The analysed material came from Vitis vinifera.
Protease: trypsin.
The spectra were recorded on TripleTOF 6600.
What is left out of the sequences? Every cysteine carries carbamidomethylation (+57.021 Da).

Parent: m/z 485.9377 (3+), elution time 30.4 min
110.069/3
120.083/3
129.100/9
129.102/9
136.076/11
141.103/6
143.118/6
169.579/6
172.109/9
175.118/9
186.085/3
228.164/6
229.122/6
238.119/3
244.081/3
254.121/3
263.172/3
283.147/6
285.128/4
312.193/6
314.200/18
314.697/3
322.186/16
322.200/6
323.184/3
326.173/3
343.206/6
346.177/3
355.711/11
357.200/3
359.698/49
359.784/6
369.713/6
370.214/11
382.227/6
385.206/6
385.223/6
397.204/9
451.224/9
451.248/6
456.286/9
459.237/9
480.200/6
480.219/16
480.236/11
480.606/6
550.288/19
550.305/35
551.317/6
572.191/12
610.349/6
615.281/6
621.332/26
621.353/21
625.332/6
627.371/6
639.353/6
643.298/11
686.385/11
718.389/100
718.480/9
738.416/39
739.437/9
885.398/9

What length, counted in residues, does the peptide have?
The peptide has 13 residues.

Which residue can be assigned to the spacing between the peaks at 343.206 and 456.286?
Gap 113.080: leucine or isoleucine (L/I), residue mass 113.084.

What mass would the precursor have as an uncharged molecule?
Neutral mass = 3 × (m/z − 1.00728) = 1454.791 Da.

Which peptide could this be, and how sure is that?
1) VKDLPGQPAVEFR [very high, 99%]

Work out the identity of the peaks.
120.083 is Imm-F, 172.109 is b3²⁺, 175.118 is y1, 186.085 is internal-GQ, 228.164 is b2, 229.122 is internal-DL, 322.186 is y2, 323.184 is y2 isotope, 326.173 is b3-NH3, 343.206 is b3, 359.698 is y6²⁺, 369.713 is b7²⁺, 397.204 is internal-PAVE, 451.224 is y3, 456.286 is b4, 550.305 is y4, 551.317 is y4 isotope, 610.349 is b6, 621.332 is y5, 718.389 is y6, 738.416 is b7